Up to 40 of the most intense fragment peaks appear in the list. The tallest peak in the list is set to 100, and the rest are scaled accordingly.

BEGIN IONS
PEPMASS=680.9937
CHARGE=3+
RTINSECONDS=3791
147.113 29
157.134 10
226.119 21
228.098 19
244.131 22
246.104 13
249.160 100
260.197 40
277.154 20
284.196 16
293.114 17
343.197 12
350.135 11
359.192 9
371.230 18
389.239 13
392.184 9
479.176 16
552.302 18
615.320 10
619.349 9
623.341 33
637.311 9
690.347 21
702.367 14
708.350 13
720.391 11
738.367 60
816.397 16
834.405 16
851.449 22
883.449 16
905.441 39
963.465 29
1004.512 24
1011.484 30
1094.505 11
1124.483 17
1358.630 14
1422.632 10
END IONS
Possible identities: {"YLDKVTYM[Oxidation]C[Carbamidomethyl]LDAYELK": "99%"}
Mods: oxidation on M8 and carbamidomethylation on C9
Monoisotopic mass: 2039.9584 Da
Mass error: +0.4 ppm
Cleavages seen: 13 of 15
Protein: Sushi, von Willebrand factor type A, EGF and pentraxin domain-containing protein 1 (DPMN_082738, A0A9D3Y9T2)
Precursor neutral mass: 2039.959 Da
Residues whose order the peaks leave open: Y1-L2, K4-V5
Assignments:
mz,ion
147.113,y1
244.131,int(DK)
249.160,a2
260.197,y2
277.154,b2
293.114,int(YE)
343.197,int(DKV)
350.135,int(DAY)
371.230,y3-H2O
389.239,y3
392.184,b3
479.176,int(DAYE)
552.302,y4
619.349,b5
623.341,y5
720.391,b6
738.367,y6
816.397,y13-H2O++
851.449,y7
883.449,b7
1011.484,y8
1358.630,y11-CH4SO
1422.632,y11

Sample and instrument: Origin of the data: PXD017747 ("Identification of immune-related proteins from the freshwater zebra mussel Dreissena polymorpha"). Sample origin: Dreissena polymorpha. Digestion enzyme: trypsin. Spectrometer: Q Exactive HF.